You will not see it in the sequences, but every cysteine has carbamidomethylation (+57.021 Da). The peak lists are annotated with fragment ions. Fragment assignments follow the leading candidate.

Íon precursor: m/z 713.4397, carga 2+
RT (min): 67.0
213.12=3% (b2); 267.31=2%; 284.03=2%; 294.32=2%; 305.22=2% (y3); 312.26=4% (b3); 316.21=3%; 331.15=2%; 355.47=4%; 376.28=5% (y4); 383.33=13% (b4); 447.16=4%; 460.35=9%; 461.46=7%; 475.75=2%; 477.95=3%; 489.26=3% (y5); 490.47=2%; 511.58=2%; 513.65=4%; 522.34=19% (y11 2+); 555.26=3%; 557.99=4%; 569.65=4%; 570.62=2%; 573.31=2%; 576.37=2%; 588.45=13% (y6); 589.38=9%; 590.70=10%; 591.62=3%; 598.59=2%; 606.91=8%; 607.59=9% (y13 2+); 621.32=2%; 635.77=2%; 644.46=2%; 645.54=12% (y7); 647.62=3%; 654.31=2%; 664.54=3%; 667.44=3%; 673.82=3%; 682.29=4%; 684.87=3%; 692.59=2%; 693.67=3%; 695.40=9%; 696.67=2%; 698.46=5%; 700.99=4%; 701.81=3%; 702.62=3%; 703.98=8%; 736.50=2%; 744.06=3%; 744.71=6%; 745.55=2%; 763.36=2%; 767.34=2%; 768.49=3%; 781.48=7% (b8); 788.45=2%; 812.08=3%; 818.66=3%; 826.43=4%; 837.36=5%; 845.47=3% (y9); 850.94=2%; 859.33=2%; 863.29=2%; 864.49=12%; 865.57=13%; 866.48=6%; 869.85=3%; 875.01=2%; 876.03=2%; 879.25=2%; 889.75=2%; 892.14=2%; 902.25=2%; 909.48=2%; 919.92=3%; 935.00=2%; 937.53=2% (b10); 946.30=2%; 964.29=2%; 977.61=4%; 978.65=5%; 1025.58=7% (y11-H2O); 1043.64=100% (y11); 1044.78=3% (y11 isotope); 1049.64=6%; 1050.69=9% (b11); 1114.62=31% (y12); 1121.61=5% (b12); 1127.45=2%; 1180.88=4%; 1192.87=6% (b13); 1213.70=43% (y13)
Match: VIVAPTTVGVLAASK (99%)
PTMs: none
Molecular formula: C65H116N16O19
Precursor error: +3.2 ppm
Bond coverage: 10 of 14
Protein: Rhamnose ABC transporter substrate-binding protein (rhaS, A0A8G2MRN2)
Measured neutral mass: 1424.865 Da
Order taken from the database: V1-I2, P5-T6, T7-V8, S14-K15

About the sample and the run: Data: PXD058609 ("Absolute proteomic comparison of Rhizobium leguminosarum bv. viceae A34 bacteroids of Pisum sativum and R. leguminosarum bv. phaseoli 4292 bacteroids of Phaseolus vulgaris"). Sample details: material: root nodule bacteroids. Digest: trypsin. The fragmentation method was CID, and the measurements were made on LTQ Orbitrap. Fragment masses are of low resolution, good to about 0.5 m/z.